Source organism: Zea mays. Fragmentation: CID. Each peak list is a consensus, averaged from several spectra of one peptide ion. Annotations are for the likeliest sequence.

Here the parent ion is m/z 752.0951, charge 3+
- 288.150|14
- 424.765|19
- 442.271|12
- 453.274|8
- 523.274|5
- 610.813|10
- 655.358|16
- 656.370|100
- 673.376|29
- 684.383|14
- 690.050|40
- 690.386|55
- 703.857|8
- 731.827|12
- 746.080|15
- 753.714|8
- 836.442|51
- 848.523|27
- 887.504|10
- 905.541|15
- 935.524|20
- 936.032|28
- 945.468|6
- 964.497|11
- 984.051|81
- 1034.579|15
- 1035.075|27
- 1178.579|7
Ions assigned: 442.27 = y4; 848.52 = y8; 424.77 = y8(2+); 905.54 = y9; 453.27 = y9(2+); 655.36 = y13(2+); 656.37 = y19(3+); 1034.58 = y20(2+); 690.05 = y20(3+); 288.15 = b3; 703.86 = b14(2+); 746.08 = prec-H2O(3+); 690.39 = y20(3+) 13C; 1035.08 = y20(2+) 13C
Suggested sequence: SVTPPPRPIPGSYGPPVLGPLR
Probability correct: 0.90
Molecular formula: C105H168N28O27; Calculated mass: 2253.2634 Da; Matched intensity: 56%; Bonds covered: 6 of 21; Stretches of unproven order: S1-V2, P4-I9, P10-Y13, P15-L18, G19-R22